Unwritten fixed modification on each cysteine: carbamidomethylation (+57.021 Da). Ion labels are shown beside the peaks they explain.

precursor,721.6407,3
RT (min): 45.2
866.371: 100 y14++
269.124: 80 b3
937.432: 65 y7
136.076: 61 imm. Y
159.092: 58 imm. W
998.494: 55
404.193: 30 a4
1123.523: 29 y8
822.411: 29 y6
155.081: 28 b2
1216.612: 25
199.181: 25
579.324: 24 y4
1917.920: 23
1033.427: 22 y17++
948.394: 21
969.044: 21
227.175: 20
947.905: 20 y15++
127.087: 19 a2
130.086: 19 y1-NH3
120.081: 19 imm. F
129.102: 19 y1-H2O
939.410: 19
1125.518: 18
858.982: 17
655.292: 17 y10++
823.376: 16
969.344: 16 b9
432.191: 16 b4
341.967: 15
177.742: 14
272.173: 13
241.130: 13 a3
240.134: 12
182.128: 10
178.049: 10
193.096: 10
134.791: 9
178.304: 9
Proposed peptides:
* PGNYSGYDDAWDQDRFEK: 0.99
Molecular formula: C95H127N25O34; Mass error: +1.2 ppm; Explained intensity: 65%; Bonds covered: 10 of 17; Species: Homo sapiens; Residues the ladder does not order: S5-D8, Q13-D14, R15-K18

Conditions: This one is from Homo sapiens. The experiment used HCD for fragmentation.